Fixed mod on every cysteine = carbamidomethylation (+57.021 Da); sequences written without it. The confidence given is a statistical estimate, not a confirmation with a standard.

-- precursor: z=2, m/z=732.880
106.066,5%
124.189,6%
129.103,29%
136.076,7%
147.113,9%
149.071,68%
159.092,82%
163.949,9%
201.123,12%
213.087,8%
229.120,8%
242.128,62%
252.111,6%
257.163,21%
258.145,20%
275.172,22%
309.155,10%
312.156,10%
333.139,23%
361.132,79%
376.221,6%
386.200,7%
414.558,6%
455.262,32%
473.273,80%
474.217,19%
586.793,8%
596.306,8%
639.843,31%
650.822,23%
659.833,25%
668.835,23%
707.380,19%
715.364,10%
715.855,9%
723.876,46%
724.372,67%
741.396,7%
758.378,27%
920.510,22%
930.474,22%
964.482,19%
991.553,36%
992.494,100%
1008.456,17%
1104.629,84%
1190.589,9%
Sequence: [Carbamyl]-WMLAGRPHPTQK
Match probability: 85%
Could also be: none
PTMs: carbamylation on the N-terminus | Molecular formula: C65H101N21O16S | Monoisotopic mass: 1463.7456 Da | Matched intensity: 71% | Backbone bonds with an ion: 8 of 11 | From protein: Acetyl-CoA carboxylase 1 (ACACA, Q13085) | Species: Homo sapiens | Stretches of unproven order: W1-M2, G5-R6, P7-H8
Matched peaks:
* 129.103 = y1-H2O
* 147.113 = y1
* 159.092 = Imm-W
* 257.163 = y2-H2O
* 258.145 = y2-NH3
* 275.172 = y2
* 333.139 = a2
* 361.132 = b2
* 376.221 = y3
* 455.262 = y4-H2O
* 473.273 = y4
* 474.217 = b3
* 586.793 = b10-H2O²⁺
* 650.822 = b11-H2O²⁺
* 659.833 = b11²⁺
* 707.380 = y6
* 723.876 = prec-H2O²⁺
* 724.372 = prec-NH3²⁺
* 758.378 = b6
* 920.510 = y8
* 991.553 = y9
* 992.494 = b8
* 1104.629 = y10
* 1190.589 = b10

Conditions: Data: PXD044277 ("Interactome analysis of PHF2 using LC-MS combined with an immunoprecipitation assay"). This one is from Homo sapiens. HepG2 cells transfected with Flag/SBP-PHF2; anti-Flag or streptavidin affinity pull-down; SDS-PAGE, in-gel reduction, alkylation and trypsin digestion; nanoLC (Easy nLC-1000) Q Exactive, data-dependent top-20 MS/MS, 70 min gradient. Sample details: strain: HepG2; material: cells; genotype: overexpression of Flag/SBP-tagged PHF2; extract: streptavidin affinity pull-down; treatment: bait: Flag/SBP-PHF2. Protein digestion was performed with trypsin. Spectra from Q Exactive, fragmentation method HCD.